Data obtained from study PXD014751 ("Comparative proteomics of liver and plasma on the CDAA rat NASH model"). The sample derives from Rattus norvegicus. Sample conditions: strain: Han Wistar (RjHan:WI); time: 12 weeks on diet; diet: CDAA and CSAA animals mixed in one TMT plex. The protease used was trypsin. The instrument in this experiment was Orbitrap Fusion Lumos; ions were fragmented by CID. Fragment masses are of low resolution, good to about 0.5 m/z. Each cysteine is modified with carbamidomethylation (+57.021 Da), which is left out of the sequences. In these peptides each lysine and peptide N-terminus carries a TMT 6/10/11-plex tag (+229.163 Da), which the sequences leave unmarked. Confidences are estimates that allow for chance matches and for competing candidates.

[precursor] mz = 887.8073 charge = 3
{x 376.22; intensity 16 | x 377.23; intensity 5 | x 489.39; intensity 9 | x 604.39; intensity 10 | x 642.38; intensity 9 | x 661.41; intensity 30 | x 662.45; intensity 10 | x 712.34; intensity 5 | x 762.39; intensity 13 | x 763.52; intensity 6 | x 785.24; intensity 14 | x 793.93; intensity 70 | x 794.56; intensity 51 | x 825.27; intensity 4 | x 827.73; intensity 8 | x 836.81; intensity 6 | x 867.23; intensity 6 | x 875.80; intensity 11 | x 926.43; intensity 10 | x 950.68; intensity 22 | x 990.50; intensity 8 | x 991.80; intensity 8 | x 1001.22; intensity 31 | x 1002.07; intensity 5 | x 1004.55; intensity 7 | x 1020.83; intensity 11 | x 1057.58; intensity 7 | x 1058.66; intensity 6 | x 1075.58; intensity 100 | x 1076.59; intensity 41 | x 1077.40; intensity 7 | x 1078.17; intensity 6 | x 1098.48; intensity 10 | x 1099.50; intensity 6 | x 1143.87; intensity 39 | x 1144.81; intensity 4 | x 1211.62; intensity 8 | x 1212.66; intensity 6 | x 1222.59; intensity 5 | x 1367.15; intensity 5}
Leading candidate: LSLVCDSAPGPITMDLTGDLK [secure]
Precursor error: -6.4 ppm; Cleavages seen: 11 of 20; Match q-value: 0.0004; Protein's organism: Rattus norvegicus
Peak labels: y1 376.22; y2 489.39; y3 604.39; y4 661.41; y5 762.39; y6 875.80; y7 990.50; y9 1222.59; y13++ 793.93; b4 642.38; b7 1004.55; b8 1075.58; b16++ 950.68; b17++ 1001.22; b20++ 1143.87; b8-H2O 1057.58; b10-H2O 1211.62; b18-H2O++ 1020.83; y1 13C 377.23; y4 13C 662.45; y5 13C 763.52; b8-H2O 13C 1058.66; b8 13C 1076.59; b10-H2O 13C 1212.66